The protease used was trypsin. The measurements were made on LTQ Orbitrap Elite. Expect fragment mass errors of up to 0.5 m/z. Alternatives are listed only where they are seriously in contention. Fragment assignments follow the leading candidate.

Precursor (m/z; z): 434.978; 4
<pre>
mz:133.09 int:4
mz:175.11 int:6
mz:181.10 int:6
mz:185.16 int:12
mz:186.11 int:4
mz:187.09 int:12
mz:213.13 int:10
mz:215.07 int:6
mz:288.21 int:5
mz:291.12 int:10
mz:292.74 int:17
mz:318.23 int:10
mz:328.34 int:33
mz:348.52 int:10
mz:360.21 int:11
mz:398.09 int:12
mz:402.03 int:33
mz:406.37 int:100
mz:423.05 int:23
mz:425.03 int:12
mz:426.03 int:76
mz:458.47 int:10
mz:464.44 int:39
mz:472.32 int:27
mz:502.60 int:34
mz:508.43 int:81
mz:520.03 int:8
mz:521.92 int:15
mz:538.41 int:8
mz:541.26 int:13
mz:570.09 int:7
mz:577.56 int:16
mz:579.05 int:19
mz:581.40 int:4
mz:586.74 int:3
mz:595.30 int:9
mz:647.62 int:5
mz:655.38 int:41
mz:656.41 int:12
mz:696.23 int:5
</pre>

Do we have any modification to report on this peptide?
Yes, the following: a SILAC label on K3 and a heavy SILAC label on R14.

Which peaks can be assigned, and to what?
508.43 (y12(3+)), 464.44 (y11(3+)), 472.32 (y7(2+)), 579.05 (y9(2+)), 292.74 (y4(2+)), 577.56 (b10(2+)), 521.92 (y8(2+)), 187.09 (a2), 398.09 (b7(2+)), 291.12 (b5(2+)), 348.52 (y8(3+) or b6(2+)), 318.23 (y2), 520.03 (b9(2+)), 181.10 (y1), 215.07 (b2), 647.62 (y10(2+)), 696.23 (y11(2+)), 581.40 (b5)

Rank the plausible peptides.
DVK[+4.0251]PHNVMIDHEHR[+6.0201]
Reliability: 0.99

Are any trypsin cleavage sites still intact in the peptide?
No site was missed.

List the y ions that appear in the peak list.
y1, y2, y4, y7, y8, y9, y10, y11 and y12.

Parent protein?
Casein kinase II subunit alpha (CSNK2A1, P68400), residues 156 to 169; number of other genes with the same peptide: 1.